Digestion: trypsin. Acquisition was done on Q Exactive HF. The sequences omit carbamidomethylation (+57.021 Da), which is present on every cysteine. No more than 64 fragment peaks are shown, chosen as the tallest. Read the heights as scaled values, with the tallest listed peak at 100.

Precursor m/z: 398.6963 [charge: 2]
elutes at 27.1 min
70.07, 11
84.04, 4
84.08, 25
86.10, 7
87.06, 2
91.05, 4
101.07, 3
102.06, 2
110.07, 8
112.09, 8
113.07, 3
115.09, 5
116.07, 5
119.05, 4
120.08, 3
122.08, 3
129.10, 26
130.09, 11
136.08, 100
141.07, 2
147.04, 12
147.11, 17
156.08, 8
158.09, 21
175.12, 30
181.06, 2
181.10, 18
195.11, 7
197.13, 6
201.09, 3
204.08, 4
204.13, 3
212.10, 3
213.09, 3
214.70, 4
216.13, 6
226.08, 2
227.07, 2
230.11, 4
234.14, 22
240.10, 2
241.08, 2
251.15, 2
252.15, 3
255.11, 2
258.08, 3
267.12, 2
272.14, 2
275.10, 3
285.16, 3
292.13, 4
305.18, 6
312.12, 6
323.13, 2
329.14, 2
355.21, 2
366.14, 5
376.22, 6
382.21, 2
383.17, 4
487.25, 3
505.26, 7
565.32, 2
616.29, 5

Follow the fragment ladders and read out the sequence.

The precursor's neutral mass is 795.378 Da, given m/z 398.6963 and charge 2+.

For the y series, read from the C-terminus and start from water plus a proton (19.018):
y1 147.11: +128.09 = K
y2 234.14: +87.03 = S
y3 305.18: +71.04 = A
y4 376.22: +71.04 = A
y5 505.26: +129.04 = E
From: last y ion; to: whole peptide (MH+); difference: 291.13 = a gap (could be Q + Y, in either order)

Partial sequence: (291.13 Da)EAASK.

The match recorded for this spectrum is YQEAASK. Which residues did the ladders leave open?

YQ weighs 291.122, for the gap of 291.13.
The whole peptide comes to 795.376 Da, against 795.378 measured.

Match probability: 99%
Matched peaks:
ion	m/z
y1	147.11
y2	234.14
y3	305.18
y4	376.22
y5	505.26
b2	292.13
y1-H2O	129.10
y1-NH3	130.09
y2-H2O	216.13
y5-H2O	487.25
y6-NH3	616.29
b2-NH3	275.10
internal AAS-H2O	212.10
internal AAS	230.11
internal QEA	329.14
imm E-H2O	84.04
imm K-NH3	84.08
imm Q	101.07
imm E	102.06
imm Y	136.08